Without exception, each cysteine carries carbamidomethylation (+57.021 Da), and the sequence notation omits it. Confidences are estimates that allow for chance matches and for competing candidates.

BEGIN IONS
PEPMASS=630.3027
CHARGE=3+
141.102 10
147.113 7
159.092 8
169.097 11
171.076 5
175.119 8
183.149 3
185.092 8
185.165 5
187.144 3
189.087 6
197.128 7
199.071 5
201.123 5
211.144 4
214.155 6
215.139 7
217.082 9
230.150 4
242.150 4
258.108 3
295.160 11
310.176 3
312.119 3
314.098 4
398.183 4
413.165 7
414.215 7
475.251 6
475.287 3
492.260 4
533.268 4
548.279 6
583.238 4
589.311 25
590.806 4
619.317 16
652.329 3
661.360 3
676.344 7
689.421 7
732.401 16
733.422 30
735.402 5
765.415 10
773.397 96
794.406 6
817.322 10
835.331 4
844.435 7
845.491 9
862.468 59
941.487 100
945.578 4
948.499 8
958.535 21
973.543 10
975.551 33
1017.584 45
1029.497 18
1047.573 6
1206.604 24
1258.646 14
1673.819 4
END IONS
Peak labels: 941.487 -> y9, 773.397 -> y7, 589.311 -> y5, 295.160 -> y5(2+), 817.322 -> b8-H2O, 175.119 -> y1, 676.344 -> y6, 413.165 -> b4-H2O, 844.435 -> y8, 835.331 -> b8, 492.260 -> y4, 312.119 -> b3-H2O
Ranked matches:
- EEATSTSEIPAPSPMVSR | very likely, 90%
Intensity explained: 35%
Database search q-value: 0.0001
Measured neutral mass: 1887.886 Da
Stretches of unproven order: E1-E8, M15-S17

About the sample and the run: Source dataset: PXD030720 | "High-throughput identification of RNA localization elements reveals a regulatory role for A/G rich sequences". Derived from Mus musculus. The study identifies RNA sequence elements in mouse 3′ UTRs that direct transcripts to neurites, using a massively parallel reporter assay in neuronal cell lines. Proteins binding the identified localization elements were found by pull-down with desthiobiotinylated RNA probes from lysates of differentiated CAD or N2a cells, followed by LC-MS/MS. The proteins underwent trypsin digestion. Note that the instrument was Q Exactive HF. Note that fragments of known charge are reported as if singly charged.